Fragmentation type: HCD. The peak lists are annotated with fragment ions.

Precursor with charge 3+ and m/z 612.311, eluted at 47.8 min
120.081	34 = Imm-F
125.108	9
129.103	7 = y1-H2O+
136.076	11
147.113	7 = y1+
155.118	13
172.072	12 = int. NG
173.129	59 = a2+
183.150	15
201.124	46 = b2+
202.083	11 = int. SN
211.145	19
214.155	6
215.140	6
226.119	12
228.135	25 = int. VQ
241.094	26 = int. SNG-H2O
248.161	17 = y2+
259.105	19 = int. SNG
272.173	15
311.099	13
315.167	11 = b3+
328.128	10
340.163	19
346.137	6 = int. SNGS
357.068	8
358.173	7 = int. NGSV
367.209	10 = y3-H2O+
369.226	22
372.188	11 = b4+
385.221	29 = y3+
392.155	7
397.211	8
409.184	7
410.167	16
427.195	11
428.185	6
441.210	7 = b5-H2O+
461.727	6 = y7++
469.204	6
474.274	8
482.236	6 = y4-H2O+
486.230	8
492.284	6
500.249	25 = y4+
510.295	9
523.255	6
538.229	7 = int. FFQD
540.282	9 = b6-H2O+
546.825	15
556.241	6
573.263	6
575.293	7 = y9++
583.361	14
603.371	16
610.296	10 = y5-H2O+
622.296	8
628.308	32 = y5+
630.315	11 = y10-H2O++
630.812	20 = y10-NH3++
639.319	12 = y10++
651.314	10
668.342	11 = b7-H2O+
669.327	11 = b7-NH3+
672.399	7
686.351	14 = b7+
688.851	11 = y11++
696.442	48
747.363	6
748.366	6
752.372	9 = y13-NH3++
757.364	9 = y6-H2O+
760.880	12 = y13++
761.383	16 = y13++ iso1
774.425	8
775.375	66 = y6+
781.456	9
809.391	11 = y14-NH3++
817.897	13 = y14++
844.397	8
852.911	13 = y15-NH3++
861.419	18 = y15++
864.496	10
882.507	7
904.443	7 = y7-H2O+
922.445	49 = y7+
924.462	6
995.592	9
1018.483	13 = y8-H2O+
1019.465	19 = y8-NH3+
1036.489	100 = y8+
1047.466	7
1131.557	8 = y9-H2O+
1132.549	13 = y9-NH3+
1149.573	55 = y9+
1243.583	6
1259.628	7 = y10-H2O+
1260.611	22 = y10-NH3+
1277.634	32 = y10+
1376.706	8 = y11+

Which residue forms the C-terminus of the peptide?
Residue: lysine (K).

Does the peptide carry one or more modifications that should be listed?
None to report.

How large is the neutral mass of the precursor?
Result 1833.911 Da; calc: (m/z − 1.00728) × 3.

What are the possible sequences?
LSNGSVQINFFQDHTK (high, 99%)